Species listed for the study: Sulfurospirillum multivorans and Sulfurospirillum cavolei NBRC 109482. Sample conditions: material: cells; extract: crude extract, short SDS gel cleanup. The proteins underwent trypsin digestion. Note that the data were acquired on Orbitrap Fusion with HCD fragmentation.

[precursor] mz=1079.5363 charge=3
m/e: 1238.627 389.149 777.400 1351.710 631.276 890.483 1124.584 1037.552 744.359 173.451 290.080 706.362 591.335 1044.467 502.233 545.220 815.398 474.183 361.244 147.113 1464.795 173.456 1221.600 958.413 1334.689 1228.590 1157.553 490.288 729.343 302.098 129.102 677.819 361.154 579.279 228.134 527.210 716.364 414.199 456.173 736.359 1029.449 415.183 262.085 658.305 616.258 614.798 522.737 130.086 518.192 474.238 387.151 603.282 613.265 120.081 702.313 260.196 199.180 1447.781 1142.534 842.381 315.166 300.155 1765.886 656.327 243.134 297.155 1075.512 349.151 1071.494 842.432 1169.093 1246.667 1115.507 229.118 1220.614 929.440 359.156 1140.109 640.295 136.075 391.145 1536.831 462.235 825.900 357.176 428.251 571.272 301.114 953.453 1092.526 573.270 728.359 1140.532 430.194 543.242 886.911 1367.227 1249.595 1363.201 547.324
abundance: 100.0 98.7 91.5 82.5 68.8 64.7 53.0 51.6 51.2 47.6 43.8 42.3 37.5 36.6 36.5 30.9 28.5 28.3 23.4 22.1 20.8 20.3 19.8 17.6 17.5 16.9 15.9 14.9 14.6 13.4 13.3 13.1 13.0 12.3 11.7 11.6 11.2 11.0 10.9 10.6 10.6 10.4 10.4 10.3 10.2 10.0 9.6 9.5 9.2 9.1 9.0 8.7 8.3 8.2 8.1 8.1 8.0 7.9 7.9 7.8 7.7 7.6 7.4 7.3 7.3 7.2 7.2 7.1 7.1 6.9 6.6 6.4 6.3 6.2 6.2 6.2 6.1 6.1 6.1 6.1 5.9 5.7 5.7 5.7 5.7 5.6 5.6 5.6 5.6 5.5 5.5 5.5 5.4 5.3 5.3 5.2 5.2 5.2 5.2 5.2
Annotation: y1 = 147.113 | y2 = 260.196 | y3 = 361.244 | y4 = 490.288 | y5 = 591.335 | y6 = 706.362 | y7 = 777.400 | y8 = 890.483 | y9 = 1037.552 | y10 = 1124.584 | y11 = 1238.627 | y12 = 1351.710 | y13 = 1464.795 | y16 = 1765.886 | b2 = 290.080 | b3 = 389.149 | b4 = 502.233 | b5 = 631.276 | b6 = 744.359 | b7 = 815.398 | b8 = 929.440 | b9 = 1044.467 | b10 = 1157.553 | b11 = 1228.590 | y1-H2O = 129.102 | y1-NH3 = 130.086 | y11-H2O = 1220.614 | y11-NH3 = 1221.600 | y12-NH3 = 1334.689 | y13-NH3 = 1447.781 | b5-H2O = 613.265 | b10-NH3 = 1140.532 | a2 = 262.085 | a3 = 361.154 | a4 = 474.238 | a5 = 603.282 | a6 = 716.364 | IN internal = 228.134 | EV internal = 229.118 | IE internal = 243.134 | INS-H2O internal = 297.155 | DLA internal = 300.155 | AND internal = 301.114 | DDA internal = 302.098 | INS internal = 315.166 | NSF internal = 349.151 | SGVD internal = 359.156 | GVDD internal = 387.151 | IAND internal = 414.199 | DDAI internal = 415.183 | IINS internal = 428.251 | INSF internal = 462.235 | imm F = 120.081
Peptide: C[Carbamidomethyl]EVIEIANDLASGVDDAIINSFIADTETLK
Confidence: 0.99
Mods: carbamidomethylation on C1
Elemental formula: C139H226N34O52S
Theoretical neutral mass: 3235.5806 Da
Mass error: +2.0 ppm
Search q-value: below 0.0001
Protein: DNA-directed RNA polymerase subunit beta (rpoB, A0AA86AJL6)
Species: Sulfurospirillum multivorans
Order taken from the database: C1-E2, S12-V14, D15-A17